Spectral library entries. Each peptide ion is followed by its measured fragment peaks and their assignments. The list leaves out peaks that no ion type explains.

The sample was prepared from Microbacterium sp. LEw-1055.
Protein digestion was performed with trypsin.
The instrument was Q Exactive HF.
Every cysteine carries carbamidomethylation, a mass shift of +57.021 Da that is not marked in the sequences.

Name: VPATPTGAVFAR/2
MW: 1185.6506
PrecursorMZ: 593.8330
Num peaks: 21
120.081 4 immonium F
141.102 29 PA-CO internal
169.097 71 PA internal
169.133 36 a2
171.112 4 AV internal
173.092 7 AT internal
175.119 17 y1
197.129 33 b2
199.108 5 TP internal
252.135 14 PAT-H2O internal
268.165 13 b3
270.145 46 PAT internal
341.219 4 a4
351.200 4 b4-H2O
369.217 10 b4
492.294 4 y4
620.352 12 y6
721.403 6 y7
818.451 100 y8
919.498 15 y9
990.533 18 y10
Estimated probability: 99%

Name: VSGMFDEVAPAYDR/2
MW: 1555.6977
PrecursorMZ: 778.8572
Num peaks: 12
120.081 27 immonium F
169.096 22 b2-H2O
175.119 100 y1
226.118 76 b3-H2O
244.128 56 b3
263.104 14 FD internal
621.302 51 y5
692.333 50 y6
791.400 26 y7
920.451 26 y8
1035.474 26 y9
1182.523 44 y10
Estimated probability: 99%

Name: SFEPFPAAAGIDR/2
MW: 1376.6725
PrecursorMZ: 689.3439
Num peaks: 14
102.055 6 immonium E
120.081 50 immonium F
141.102 6 PA-CO internal
169.097 6 PA internal
175.119 28 y1
207.112 100 a2
217.133 51 PF-CO internal
235.107 31 b2
245.128 7 PF internal
531.291 6 y5
602.325 17 y6
673.361 9 y7
770.420 53 y8
1014.537 40 y10
Estimated probability: 99%

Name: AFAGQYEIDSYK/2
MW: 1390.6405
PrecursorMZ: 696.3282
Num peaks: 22
101.071 10 immonium Q
120.081 100 immonium F
129.066 4 AG internal
129.103 11 y1-H2O
130.087 3 y1-NH3
136.076 4 immonium Y
147.113 10 y1
186.088 4 GQ internal
191.118 70 a2
219.113 40 b2
257.124 8 AGQ internal
276.133 3 FAG internal
293.114 8 YE internal
310.176 3 y2
347.171 2 b4
397.207 11 y3
512.235 11 y4
625.320 9 y5
754.362 3 y6
917.421 13 y7
1102.511 4 y9
1173.542 4 y10
Estimated probability: 99%